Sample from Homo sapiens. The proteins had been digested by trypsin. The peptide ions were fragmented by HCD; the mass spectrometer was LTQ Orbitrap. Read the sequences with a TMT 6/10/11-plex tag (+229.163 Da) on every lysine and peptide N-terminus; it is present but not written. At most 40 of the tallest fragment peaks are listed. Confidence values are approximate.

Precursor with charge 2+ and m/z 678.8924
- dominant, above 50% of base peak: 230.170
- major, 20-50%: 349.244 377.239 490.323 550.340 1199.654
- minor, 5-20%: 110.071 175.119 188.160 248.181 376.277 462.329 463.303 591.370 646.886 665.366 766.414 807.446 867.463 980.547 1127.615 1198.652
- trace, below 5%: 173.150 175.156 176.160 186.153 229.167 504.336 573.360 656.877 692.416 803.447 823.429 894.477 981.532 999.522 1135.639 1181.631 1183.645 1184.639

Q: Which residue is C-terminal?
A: Lysine (K).

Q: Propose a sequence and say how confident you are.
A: FITTDSSK (prob. 99%)

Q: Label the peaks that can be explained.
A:
* 376.277 = y(1)
* 550.340 = y(3)
* 665.366 = y(4)
* 766.414 = y(5)
* 867.463 = y(6)
* 980.547 = y(7)
* 377.239 = b(1)
* 490.323 = b(2)
* 591.370 = b(3)
* 692.416 = b(4)
* 807.446 = b(5)
* 894.477 = b(6)
* 573.360 = b(3)-H2O
* 349.244 = a(1)
* 462.329 = a(2)
* 230.170 = whole tag

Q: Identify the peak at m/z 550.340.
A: m/z 550.340 is y(3): the last 3 residues (SSK), charge 1+.

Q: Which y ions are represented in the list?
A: y1, y3, y4, y5, y6 and y7.

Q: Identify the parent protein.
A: Lysine-specific demethylase 3B (KDM3B, Q7LBC6), residues 693 to 700.